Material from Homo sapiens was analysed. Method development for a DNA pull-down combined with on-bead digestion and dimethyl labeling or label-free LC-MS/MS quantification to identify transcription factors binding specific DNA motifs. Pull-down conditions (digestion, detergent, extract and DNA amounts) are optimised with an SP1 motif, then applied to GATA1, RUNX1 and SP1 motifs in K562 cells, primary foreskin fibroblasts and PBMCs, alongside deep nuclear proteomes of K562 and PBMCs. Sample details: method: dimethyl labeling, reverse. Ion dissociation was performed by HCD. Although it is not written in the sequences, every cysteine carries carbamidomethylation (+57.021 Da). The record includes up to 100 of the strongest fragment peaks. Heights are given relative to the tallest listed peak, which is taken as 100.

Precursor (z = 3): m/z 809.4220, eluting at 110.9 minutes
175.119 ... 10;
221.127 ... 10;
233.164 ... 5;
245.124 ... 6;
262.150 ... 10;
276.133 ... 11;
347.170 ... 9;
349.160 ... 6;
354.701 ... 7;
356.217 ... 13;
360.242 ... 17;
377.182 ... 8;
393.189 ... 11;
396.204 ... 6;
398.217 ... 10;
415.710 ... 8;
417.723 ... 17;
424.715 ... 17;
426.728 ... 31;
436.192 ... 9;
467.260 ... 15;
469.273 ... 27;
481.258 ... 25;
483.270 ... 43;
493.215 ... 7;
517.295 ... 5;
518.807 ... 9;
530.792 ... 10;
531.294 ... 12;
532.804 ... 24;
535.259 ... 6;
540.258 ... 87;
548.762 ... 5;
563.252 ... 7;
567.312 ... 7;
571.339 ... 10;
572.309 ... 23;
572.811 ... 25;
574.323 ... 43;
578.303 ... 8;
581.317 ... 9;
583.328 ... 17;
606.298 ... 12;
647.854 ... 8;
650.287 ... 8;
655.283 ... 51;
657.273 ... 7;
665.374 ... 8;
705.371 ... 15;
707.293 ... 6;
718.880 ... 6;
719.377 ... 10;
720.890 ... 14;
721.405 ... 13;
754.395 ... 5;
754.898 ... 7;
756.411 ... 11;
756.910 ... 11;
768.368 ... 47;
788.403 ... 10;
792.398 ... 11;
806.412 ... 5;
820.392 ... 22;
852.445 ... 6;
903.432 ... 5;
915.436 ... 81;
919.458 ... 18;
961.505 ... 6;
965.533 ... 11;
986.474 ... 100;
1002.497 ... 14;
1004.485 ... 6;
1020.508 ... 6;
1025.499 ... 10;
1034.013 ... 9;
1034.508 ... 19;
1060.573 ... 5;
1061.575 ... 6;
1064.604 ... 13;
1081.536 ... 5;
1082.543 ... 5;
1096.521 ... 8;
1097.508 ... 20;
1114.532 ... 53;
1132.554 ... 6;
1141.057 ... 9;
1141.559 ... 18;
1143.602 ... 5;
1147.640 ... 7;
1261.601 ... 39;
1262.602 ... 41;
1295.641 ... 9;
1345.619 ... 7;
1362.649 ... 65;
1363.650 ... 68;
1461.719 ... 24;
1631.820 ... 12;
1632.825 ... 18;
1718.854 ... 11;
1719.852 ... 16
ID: IVDPN[Deamidated]RLGVVTFQAFIDFMSR
Estimated probability: 99%
Could also be: none close
Theoretical neutral mass: 2425.2464 Da; Error: -0.9 ppm; Protein: Alpha-actinin-1 (ACTN1, P12814); Residues whose order the peaks leave open: I1-N5, R6-V9, D17-F18
Annotation: y1 at 175.119, y2-NH3 at 245.124, y2 at 262.150, internal FQ at 276.133, internal FQA at 347.170, internal TFQ at 377.182, y3 at 393.189, b9++ at 483.270, b10++ at 532.804, b5 at 540.258, y9-H2O++ at 548.762, b11-H2O++ at 574.323, b11++ at 583.328, b12-H2O++ at 647.854, y5 at 655.283, b13++ at 720.890, b14++ at 756.411, b14++ 13C at 756.910, y6 at 768.368, y7 at 915.436, b9 at 965.533, y8 at 986.474, b10 at 1064.604, y9-H2O at 1096.521, y9-NH3 at 1097.508, y9 at 1114.532, b11-H2O at 1147.640, y10 at 1261.601, y10 13C at 1262.602, y11-NH3 at 1345.619, y11 at 1362.649, y11 13C at 1363.650, y12 at 1461.719